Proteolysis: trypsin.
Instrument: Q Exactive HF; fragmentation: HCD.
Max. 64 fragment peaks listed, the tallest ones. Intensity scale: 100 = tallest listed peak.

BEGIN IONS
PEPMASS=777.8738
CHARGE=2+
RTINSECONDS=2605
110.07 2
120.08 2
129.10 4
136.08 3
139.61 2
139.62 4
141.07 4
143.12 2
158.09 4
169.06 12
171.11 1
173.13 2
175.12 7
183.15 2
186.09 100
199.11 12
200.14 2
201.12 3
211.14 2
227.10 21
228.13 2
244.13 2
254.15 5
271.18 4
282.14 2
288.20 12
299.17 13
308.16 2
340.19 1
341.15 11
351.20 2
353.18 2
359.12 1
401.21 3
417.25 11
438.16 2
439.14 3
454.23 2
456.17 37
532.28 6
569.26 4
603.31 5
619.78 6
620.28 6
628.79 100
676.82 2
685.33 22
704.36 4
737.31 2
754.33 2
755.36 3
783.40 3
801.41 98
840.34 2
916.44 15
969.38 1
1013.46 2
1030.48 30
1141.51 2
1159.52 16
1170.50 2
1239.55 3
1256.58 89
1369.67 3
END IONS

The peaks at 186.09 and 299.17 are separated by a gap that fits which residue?
Between the peaks lies a gap of 113.08, matching leucine or isoleucine (L/I), for which the residue mass is 113.08.

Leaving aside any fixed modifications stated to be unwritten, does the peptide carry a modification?
No modifications to list.

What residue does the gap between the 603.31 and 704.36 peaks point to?
Observed difference: 101.05. Matching residue: threonine (T). Residue mass: 101.05.

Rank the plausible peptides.
ANLPENDPTADELR (confident, 99%)

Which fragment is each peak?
[(175.12, "y1"), (288.20, "y2"), (417.25, "y3"), (532.28, "y4"), (603.31, "y5"), (704.36, "y6"), (801.41, "y7"), (401.21, "y7++"), (916.44, "y8"), (1030.48, "y9"), (1159.52, "y10"), (1256.58, "y11"), (628.79, "y11++"), (1369.67, "y12"), (685.33, "y12++"), (186.09, "b2"), (299.17, "b3"), (754.33, "b7"), (783.40, "y7-H2O"), (1013.46, "y9-NH3"), (1141.51, "y10-H2O"), (1239.55, "y11-NH3"), (619.78, "y11-H2O++"), (620.28, "y11-NH3++"), (676.82, "y12-NH3++"), (169.06, "b2-NH3"), (282.14, "b3-NH3"), (737.31, "b7-NH3"), (158.09, "a2"), (271.18, "a3"), (171.11, "int(PT-CO)"), (183.15, "int(LP-CO)"), (199.11, "int(PT)"), (200.14, "int(NL-CO)"), (211.14, "int(LP)"), (227.10, "int(PE)"), (228.13, "int(NL)"), (340.19, "int(LPE)"), (341.15, "int(PEN)"), (359.12, "int(END)"), (454.23, "int(NLPE)"), (456.17, "int(PEND)")]

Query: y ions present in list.
y1, y2, y3, y4, y5, y6, y7, y8, y9, y10, y11 and y12.

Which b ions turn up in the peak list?
b2, b3 and b7.

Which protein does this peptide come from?
Nuclear anchorage protein 1 (anc-1, Q9N4M4), residues 3411 to 3424.

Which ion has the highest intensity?
Identity of m/z 186.09: b2 - the first 2 residues (AN), charge 1+.